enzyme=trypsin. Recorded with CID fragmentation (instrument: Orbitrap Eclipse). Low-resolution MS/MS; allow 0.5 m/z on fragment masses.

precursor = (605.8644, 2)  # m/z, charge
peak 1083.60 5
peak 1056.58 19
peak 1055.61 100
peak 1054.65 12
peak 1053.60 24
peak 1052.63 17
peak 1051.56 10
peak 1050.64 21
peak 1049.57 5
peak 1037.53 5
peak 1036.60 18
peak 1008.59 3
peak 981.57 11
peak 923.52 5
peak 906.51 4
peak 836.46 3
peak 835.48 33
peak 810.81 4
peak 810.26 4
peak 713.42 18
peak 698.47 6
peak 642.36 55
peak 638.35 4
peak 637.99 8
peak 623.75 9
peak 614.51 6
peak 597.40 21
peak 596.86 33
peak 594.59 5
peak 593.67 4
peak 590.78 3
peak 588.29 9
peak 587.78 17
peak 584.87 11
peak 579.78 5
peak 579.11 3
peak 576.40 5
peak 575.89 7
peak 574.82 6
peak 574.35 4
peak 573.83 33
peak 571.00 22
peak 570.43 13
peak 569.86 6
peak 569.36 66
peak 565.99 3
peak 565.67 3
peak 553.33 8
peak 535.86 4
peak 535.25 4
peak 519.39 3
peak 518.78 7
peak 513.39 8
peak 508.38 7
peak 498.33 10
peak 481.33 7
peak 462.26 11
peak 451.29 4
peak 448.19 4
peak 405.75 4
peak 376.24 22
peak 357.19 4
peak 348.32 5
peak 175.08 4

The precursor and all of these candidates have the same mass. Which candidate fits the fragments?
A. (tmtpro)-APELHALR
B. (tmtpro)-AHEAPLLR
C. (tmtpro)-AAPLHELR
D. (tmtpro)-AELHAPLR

B; (tmtpro)-AHEAPLLR. Counting the matched b and y ions gives 7 for A, 16 for B, 7 for C and 8 for D.

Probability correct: 99%
Identified fragments: 175.08 y1 | 498.33 y4 | 569.36 y5 | 698.47 y6 | 835.48 y7 | 376.24 b1 | 513.39 b2 | 642.36 b3 | 713.42 b4 | 923.52 b6 | 462.26 b6^2 | 1036.60 b7 | 481.33 y4-NH3 | 348.32 a1 | 1008.59 a7 | 596.86 precursor-H2O^2 | 836.46 y7 13C | 1037.53 b7 13C